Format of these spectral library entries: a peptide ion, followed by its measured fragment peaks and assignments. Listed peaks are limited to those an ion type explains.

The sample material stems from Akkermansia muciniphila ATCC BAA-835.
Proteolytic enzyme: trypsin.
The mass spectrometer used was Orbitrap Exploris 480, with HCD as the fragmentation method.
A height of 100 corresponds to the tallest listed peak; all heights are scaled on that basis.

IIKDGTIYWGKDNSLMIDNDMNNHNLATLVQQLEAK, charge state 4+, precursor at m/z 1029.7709
110.071;10% immonium H
129.102;100% y1-H2O
136.076;12% immonium Y
199.180;76% a2
218.150;24% y2
227.175;21% b2
347.192;13% y3
460.277;14% y4
470.298;17% b4
716.392;22% y6
741.454;15% b7
815.461;18% y7
852.955;12% b15++
853.451;15% b15++ M+1
904.513;13% b8
912.476;12% y16++
912.973;16% y16++ M+1
918.474;12% b16++
918.973;16% b16++ M+1
928.553;11% y8
1025.511;16% precursor-NH3++++
1025.767;34% precursor-NH3++++ M+1
1026.018;41% precursor-NH3++++ M+2
1027.003;17% y18++
1084.537;27% y19++
1090.581;12% b9
1100.635;22% y10
1141.072;27% y20++
1141.568;44% y20++ M+1
1206.589;31% y21++
1207.091;57% y21++ M+1
1213.733;13% y11
1297.631;60% y23-H2O++
1327.751;15% y12
Certainty: 99%

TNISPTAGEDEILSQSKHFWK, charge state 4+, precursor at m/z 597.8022
102.055;37% immonium E
120.081;12% immonium F
129.066;19% int AG
129.102;32% y1-H2O
147.113;19% y1
159.077;15% int GE-CO
187.071;25% int GE
199.071;11% b2-NH3
201.123;12% int IS
216.098;100% b2
245.077;37% int ED
302.098;14% int GED
329.182;31% b3
333.191;34% y2
358.160;16% int DEI
398.201;17% b4-H2O
399.186;15% b4-NH3
416.214;49% b4
431.143;11% int GEDE
472.247;12% y7-NH3++
480.260;23% y3
524.272;50% y8++
571.232;11% int PTAGED
571.810;11% y9-H2O++
580.815;76% y9++
614.314;22% b6
617.318;33% y4
637.355;55% y10++
658.335;32% y17+++
692.871;17% y11-H2O++
701.878;29% y11++
702.379;48% y11++ M+1
742.377;13% b8
750.391;12% y12-H2O++
759.392;90% y12++
814.900;11% y13-H2O++
815.409;15% y13-H2O++ M+1
823.910;20% y13++
832.448;26% y6
843.418;15% y14-H2O++
852.424;71% y14++
887.941;49% y15++
938.466;28% y16++
960.508;17% y7
986.998;11% y17++
1047.537;58% y8
1160.617;39% y9
Certainty: 99%